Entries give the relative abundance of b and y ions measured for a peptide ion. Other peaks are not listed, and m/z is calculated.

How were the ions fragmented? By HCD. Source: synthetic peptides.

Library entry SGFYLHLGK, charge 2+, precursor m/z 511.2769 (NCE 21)
145.0608	125 <b2>,
147.1128	67 <y1>,
204.1343	311 <y2>,
292.1292	462 <b3>,
317.2183	235 <y3>,
365.7159	65 <y6^2>,
438.2242	8 <b8^2>,
439.2502	999 <y7^2>,
454.2773	390 <y4>,
455.1925	158 <b4>,
467.7609	406 <y8^2>,
567.3613	493 <y5>,
568.2766	90 <b5>,
705.3355	143 <b6>,
730.4246	826 <y6>,
818.4196	203 <b7>,
875.4410	70 <b8>,
877.4930	173 <y7>,
934.5145	40 <y8>

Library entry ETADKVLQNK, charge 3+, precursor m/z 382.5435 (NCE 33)
147.1128	600 <y1>,
195.1108	59 <y3^2>,
231.0975	25 <b2>,
251.6528	28 <y4^2>,
261.1557	747 <y2>,
365.2345	280 <y6^2>,
389.2143	314 <y3>,
422.7480	242 <y7^2>,
443.2375	98 <b8^2>,
458.2665	328 <y8^2>,
502.2984	999 <y4>,
508.7904	39 <y9^2>,
601.3668	737 <y5>,
729.4617	109 <y6>,
844.4887	75 <y7>

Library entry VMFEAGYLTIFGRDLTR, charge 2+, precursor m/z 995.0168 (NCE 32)
175.1190	718 <y1>,
231.1162	413 <b2>,
276.1666	56 <y2>,
378.1846	143 <b3>,
389.2507	999 <y3>,
504.2776	185 <y4>,
507.2272	93 <b4>,
539.8038	59 <y9^2>,
596.3458	71 <y10^2>,
635.2858	107 <b6>,
677.8775	158 <y11^2>,
706.3882	207 <y12^2>,
741.9068	970 <y13^2>,
798.3491	120 <b7>,
806.4281	126 <y14^2>,
864.4686	139 <y7>,
879.9623	410 <y15^2>,
945.4825	168 <y16^2>,
1078.6003	103 <y9>,
1191.6844	54 <y10>,
1411.7692	139 <y12>,
1482.8064	97 <y13>,
1600.7828	786 <b14>,
1713.8669	58 <b15>,
1758.9174	51 <y15>,
1814.9146	143 <b16>

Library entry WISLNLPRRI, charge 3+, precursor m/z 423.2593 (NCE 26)
132.1019	5 <y1>,
271.1821	4 <y4^2>,
288.2030	3 <y2>,
300.1707	20 <b2>,
327.7241	5 <y5^2>,
384.7456	29 <y6^2>,
441.2876	61 <y7^2>,
484.8036	999 <y8^2>,
541.3456	691 <y9^2>,
568.8380	91 <b9^2>

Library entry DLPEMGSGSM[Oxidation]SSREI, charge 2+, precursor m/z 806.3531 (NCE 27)
229.1183	27 <b2>,
326.1711	15 <b3>,
417.2456	16 <y3>,
455.2137	43 <b4>,
504.2776	11 <y4>,
579.2499	23 <y11^2>,
586.2542	25 <b5>,
591.3097	23 <y5>,
643.2756	8 <b6>,
692.2976	999 <y13^2>,
730.3076	8 <b7>,
738.3451	14 <y6>,
825.3771	17 <y7>,
882.3986	58 <y8>,
969.4306	46 <y9>,
1026.4520	169 <y10>,
1157.4926	78 <y11>,
1286.5352	19 <y12>,
1383.5879	34 <y13>